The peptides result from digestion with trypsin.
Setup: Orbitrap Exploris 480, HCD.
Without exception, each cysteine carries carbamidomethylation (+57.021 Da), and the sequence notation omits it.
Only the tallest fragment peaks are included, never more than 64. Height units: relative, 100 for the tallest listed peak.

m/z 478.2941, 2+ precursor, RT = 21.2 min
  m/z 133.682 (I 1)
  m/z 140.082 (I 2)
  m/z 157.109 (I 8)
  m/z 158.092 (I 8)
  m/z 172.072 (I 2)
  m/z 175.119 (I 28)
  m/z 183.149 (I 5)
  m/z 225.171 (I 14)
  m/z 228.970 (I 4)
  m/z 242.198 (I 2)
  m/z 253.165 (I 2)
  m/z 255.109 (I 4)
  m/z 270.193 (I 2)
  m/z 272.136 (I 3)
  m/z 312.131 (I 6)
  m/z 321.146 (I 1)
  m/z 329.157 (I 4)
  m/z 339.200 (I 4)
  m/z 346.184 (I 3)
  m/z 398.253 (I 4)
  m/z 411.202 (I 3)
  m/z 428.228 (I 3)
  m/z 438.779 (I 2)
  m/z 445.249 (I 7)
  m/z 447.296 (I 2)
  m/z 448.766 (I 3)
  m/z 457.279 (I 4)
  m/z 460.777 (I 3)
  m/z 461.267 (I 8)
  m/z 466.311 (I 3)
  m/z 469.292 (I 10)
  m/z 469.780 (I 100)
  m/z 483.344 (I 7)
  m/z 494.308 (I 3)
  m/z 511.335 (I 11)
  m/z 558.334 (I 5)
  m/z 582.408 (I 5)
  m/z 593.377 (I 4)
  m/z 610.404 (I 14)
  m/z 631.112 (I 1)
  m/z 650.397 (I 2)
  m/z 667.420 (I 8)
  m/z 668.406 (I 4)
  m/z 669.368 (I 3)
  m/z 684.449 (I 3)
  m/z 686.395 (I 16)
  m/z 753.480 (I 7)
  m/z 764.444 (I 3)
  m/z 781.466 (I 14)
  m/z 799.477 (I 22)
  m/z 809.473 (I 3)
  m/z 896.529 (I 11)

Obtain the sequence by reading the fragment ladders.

The precursor is at m/z 478.2941, its charge is 2+, and its neutral mass is 954.574 Da.

Start at 19.018 (water plus a proton) and follow the y series from the C-terminus:
y1 175.119: +156.101 = R
y3 346.184: +171.065 = a gap consistent with G + N
y4 445.249: +99.065 = V
y5 558.334: +113.085 = L/I
y6 686.395: +128.061 = Q
y7 799.477: +113.082 = L/I
Delta (MH+ - last y): 156.10 = R

Reading from the N-terminal end, the b series starts at a proton (1.007):
b2 270.193: +269.186 = a gap consistent with L/I + R
b3 398.253: +128.060 = Q
b4 511.335: +113.082 = L/I
b5 610.404: +99.069 = V
b6 667.420: +57.016 = G
b7 781.466: +114.046 = N
Remaining mass between the last b ion and MH+ - H2O: 156.10 = R

The match is the peptide RIQIVGNR. Its calculated mass is 954.572 Da. The ladders do not distinguish L from I.

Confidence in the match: 99%
Explained peaks:
y1-H2O: 157.109
y1-NH3: 158.092
internal-GN: 172.072
y1: 175.119
a2: 242.198
b2-NH3: 253.165
b2: 270.193
y2-NH3: 272.136
y3-NH3: 329.157
y3: 346.184
b3: 398.253
y4-NH3: 428.228
y4: 445.249
parent-H2O 2+: 469.292
parent-NH3 2+: 469.780
b4-NH3: 494.308
b4: 511.335
y5: 558.334
a5: 582.408
b5-NH3: 593.377
b5: 610.404
b6-NH3: 650.397
b6: 667.420
y6-NH3: 669.368
y6: 686.395
b7-NH3: 764.444
b7: 781.466
y7: 799.477